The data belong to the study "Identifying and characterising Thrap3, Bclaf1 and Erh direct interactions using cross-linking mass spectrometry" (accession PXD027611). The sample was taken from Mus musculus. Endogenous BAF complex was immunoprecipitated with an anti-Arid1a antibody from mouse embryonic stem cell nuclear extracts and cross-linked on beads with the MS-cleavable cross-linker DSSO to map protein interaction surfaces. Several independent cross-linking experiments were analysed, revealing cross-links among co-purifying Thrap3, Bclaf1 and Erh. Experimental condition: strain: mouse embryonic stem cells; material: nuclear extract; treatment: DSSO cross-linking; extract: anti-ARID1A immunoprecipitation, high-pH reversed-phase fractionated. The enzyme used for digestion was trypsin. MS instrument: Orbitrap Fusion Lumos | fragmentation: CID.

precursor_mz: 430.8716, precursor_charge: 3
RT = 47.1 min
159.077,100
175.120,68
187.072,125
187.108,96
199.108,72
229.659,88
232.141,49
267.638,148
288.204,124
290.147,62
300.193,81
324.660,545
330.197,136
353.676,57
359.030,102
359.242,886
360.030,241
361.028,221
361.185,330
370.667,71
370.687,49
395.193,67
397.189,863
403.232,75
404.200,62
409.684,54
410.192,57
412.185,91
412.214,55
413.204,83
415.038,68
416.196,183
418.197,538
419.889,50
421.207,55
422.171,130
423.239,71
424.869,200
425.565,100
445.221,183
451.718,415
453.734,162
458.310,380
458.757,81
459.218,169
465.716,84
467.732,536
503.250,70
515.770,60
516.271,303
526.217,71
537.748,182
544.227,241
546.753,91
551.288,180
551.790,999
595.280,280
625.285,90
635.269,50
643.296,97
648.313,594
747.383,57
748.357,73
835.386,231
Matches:
1. TPEDTVGT(-18.01)FADR - fairly confident
Modifications: dehydration on T8
Elemental formula: C55H83N15O21
Error: +3.2 ppm
Share of listed intensity explained: 32%
Backbone bonds with an ion: 7 of 11
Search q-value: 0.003
Source protein: Protein Shroom2 (Shroom2, A2ALU4)
Protein positions: 820-831
Taxon: Mus musculus
Measured neutral mass: 1289.593 Da
Order taken from the database: E3-T5, G7-F9
Annotation:
159.077,100 [n/a]
175.120,68 [y1]
187.072,125 [n/a]
187.108,96 [n/a]
199.108,72 [b2]
229.659,88 [n/a]
232.141,49 [n/a]
267.638,148 [n/a]
288.204,124 [n/a]
290.147,62 [y2]
300.193,81 [n/a]
324.660,545 [y6 2+]
330.197,136 [n/a]
353.676,57 [n/a]
359.030,102 [n/a]
359.242,886 [n/a]
360.030,241 [n/a]
361.028,221 [n/a]
361.185,330 [y3]
370.667,71 [n/a]
370.687,49 [n/a]
395.193,67 [n/a]
397.189,863 [y11 3+]
403.232,75 [n/a]
404.200,62 [n/a]
409.684,54 [n/a]
410.192,57 [n/a]
412.185,91 [n/a]
412.214,55 [n/a]
413.204,83 [n/a]
415.038,68 [n/a]
416.196,183 [n/a]
418.197,538 [n/a]
419.889,50 [n/a]
421.207,55 [n/a]
422.171,130 [n/a]
423.239,71 [n/a]
424.869,200 [prec-H2O 3+]
425.565,100 [n/a]
445.221,183 [n/a]
451.718,415 [n/a]
453.734,162 [n/a]
458.310,380 [n/a]
458.757,81 [n/a]
459.218,169 [n/a]
465.716,84 [n/a]
467.732,536 [n/a]
503.250,70 [n/a]
515.770,60 [n/a]
516.271,303 [n/a]
526.217,71 [b5-H2O]
537.748,182 [y10-H2O 2+]
544.227,241 [b5]
546.753,91 [y10 2+]
551.288,180 [n/a]
551.790,999 [n/a]
595.280,280 [y11 2+]
625.285,90 [b6-H2O]
635.269,50 [n/a]
643.296,97 [b6]
648.313,594 [y6]
747.383,57 [y7]
748.357,73 [n/a]
835.386,231 [n/a]